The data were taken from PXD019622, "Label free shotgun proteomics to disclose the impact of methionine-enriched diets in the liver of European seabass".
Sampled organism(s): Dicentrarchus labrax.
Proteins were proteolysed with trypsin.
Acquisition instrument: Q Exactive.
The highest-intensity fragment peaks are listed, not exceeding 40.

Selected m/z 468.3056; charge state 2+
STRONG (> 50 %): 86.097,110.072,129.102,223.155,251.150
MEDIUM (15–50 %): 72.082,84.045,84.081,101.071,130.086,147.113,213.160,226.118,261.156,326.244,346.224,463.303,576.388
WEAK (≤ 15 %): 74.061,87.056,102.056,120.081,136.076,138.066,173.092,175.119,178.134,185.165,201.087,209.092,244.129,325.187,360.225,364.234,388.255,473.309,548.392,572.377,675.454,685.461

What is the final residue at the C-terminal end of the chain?
K, that is, lysine.

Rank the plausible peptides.
HLIVLVNK [almost certain]

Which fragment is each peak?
{"H immonium": 110.072, "b2": 251.150, "L/I immonium": 86.097, "y1-H2O": 129.102, "a2": 223.155, "y2": 261.156, "V immonium": 72.082, "K-NH3 immonium": 84.081, "y1": 147.113, "b4": 463.303, "b5": 576.388, "LIV internal": 326.244, "IV internal": 213.160, "b3-H2O": 346.224, "y1-NH3": 130.086, "b3": 364.234, "y2-NH3": 244.129, "N immonium": 87.056, "y6": 685.461, "y5": 572.377, "IV-CO internal": 185.165, "y4": 473.309, "a5": 548.392, "b6": 675.454, "y3": 360.225}

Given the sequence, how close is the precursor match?
By calculation the m/z is 468.3055, which means an error of +0.3 ppm.

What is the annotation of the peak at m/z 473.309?
m/z 473.309: y4, the last 4 residues (LVNK), charge 1+.

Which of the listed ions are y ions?
y1, y2, y3, y4, y5 and y6.

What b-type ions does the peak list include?
b2, b3, b4, b5 and b6.